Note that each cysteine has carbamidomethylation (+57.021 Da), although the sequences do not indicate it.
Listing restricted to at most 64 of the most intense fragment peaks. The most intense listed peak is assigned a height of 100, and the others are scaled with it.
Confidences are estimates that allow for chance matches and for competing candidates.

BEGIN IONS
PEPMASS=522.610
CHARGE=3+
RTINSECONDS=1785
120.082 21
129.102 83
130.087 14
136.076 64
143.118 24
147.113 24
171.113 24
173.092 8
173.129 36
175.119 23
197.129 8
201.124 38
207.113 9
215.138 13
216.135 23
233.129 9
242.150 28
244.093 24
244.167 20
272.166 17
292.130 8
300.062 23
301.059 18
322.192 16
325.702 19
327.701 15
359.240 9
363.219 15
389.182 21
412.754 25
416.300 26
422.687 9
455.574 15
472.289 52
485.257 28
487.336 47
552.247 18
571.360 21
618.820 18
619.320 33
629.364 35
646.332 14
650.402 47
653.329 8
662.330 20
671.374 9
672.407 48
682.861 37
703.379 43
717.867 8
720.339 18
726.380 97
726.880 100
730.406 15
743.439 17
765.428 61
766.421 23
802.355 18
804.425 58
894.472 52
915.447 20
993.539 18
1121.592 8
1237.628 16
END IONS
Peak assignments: 147.11 (y1 +K), 416.30 (y3 +LR), 487.34 (y4 +A), 650.40 (y5 +Y), 325.70 (y5++), 765.43 (y6 +D), 894.47 (y7 +E), 993.54 (y8 +V), 1121.59 (y9 +Q), 618.82 (y10++ +D), 682.86 (y11++ +K), 726.38 (y12++ +S), 201.12 (b2 +IS), 671.37 (b6), 915.45 (b8 +ED), 129.10 (y1-H2O), 130.09 (y1-NH3), 717.87 (y12-NH3++), 173.13 (a2), 136.08 (Y immonium), 619.32 (y10++ 13C), 726.88 (y12++ 13C)
First choice: ISKDQVEDYALRK at M+1 [fairly high, 90%]
PTMs: none; Calculated mass: 1563.8257 Da; Matched intensity: 50%; Cleavages seen: 11 of 12; Species: Homo sapiens; Order not fixed by the main ion series: L11-R12

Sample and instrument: Sample origin: Homo sapiens. The proteins had been digested by trypsin. The fragmentation method was HCD.